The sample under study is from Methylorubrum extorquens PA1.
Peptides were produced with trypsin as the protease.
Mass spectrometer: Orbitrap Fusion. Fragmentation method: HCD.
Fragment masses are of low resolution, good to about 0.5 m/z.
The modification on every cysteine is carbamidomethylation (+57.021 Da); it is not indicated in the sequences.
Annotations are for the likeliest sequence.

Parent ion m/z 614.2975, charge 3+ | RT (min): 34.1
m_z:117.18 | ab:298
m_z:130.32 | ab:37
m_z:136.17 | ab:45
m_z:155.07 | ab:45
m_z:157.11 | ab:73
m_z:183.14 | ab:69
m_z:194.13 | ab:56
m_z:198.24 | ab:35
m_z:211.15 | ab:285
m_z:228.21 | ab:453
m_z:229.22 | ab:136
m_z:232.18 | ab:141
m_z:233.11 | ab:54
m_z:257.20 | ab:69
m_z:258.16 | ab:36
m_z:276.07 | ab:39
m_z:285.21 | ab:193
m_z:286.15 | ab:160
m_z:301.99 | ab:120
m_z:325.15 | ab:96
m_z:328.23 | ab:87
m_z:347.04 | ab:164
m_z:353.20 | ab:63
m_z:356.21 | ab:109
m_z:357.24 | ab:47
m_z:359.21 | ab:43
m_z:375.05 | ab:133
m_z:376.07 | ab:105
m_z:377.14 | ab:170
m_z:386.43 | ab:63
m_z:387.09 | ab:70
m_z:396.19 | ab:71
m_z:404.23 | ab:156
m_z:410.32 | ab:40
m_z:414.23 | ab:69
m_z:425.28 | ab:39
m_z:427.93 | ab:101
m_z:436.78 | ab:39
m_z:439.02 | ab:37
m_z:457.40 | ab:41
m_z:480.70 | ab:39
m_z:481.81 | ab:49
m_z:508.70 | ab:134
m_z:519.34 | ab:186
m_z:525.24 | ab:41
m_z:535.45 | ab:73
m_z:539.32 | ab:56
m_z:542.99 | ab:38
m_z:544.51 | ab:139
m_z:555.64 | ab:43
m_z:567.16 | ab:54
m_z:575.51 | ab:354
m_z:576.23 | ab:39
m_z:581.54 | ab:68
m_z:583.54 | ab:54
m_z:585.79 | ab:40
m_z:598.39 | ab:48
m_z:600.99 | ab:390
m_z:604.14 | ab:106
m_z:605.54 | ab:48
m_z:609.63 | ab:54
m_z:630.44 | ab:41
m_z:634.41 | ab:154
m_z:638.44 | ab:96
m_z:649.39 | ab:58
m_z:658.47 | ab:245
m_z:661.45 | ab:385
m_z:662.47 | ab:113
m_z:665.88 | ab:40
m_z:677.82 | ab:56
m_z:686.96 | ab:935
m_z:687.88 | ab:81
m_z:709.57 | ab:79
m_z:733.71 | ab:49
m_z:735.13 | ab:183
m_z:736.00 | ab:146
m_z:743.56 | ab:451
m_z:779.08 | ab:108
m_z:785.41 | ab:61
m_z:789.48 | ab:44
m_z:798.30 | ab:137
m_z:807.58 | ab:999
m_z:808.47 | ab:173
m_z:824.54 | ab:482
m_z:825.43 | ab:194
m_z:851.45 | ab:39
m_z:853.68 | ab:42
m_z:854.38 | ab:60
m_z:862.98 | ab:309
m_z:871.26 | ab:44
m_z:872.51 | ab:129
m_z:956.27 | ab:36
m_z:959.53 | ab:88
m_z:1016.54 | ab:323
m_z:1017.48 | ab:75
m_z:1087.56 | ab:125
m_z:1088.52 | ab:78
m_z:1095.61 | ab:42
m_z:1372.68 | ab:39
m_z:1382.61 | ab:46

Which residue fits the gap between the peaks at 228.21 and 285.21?
Here the gap is 57.00, a match for glycine (G) with its residue mass of 57.02.

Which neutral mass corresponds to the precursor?
That works out to 1839.871 Da: (m/z − 1.00728) × 3.

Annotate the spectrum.
211.15 -> b2-NH3+ | 228.21 -> b2+ | 232.18 -> y2+ | 257.20 -> a3+ | 285.21 -> b3+ | 328.23 -> a4+ | 356.21 -> b4+ | 404.23 -> b9-H2O++ | 414.23 -> y4-H2O+ | 436.78 -> y8++ | 508.70 -> y10++ | 519.34 -> y5+ | 544.51 -> y11++ | 600.99 -> y12++ | 634.41 -> y6+ | 658.47 -> y13++ | 686.96 -> y14++ | 743.56 -> y15++ | 779.08 -> y16++ | 807.58 -> y17++ | 872.51 -> y8+ | 959.53 -> y9+ | 1016.54 -> y10+ | 1017.48 -> y10+ iso1 | 1087.56 -> y11+ | 1088.52 -> y11+ iso1 | 1372.68 -> y14+

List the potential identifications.
* VQGAIGDLAGSHTDSAEGR 0.99

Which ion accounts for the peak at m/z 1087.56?
The ion y11+ gives the peak at m/z 1087.56; it corresponds to the last 11 residues (AGSHTDSAEGR), charge 1+.

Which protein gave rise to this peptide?
CsbD family protein (KEC54_14145, A0A1P8QU50), residues 18 to 36 (shared; other genes: 1).

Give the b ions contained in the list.
b2, b3 and b4.